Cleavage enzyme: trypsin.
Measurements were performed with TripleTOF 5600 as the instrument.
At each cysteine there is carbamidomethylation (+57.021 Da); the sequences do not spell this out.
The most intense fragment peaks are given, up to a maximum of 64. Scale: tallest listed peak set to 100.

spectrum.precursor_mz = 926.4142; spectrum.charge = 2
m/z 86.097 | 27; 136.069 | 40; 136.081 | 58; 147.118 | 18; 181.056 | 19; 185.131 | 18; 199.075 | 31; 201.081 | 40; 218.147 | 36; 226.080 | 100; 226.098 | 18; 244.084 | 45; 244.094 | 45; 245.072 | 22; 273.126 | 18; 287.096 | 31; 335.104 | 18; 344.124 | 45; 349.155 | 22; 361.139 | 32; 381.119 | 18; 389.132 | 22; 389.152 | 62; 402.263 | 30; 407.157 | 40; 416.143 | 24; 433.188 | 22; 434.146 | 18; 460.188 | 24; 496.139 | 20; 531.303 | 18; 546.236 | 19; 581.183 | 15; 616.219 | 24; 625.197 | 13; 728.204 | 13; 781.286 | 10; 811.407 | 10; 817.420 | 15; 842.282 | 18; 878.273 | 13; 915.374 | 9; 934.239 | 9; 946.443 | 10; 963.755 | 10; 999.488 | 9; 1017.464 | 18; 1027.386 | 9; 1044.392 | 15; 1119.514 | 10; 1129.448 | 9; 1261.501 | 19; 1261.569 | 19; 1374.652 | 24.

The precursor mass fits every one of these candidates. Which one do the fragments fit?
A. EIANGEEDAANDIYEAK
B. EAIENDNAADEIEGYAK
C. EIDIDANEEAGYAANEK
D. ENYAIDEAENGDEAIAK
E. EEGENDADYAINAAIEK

D fits best. How many b and y ions match? 1 for A, 1 for B, 0 for C, 8 for D and 1 for E.

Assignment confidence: high, 99%
Annotated peaks: 86.097: imm L/I; 218.147: y2; 226.080: b2-H2O; 244.094: b2; 349.155: internal NYA; 389.152: b3-H2O; 407.157: b3; 416.143: internal ENGD; 460.188: b4-H2O; 531.303: y5; 817.420: y8; 946.443: y9; 999.488: y10-H2O; 1261.569: y12; 1374.652: y13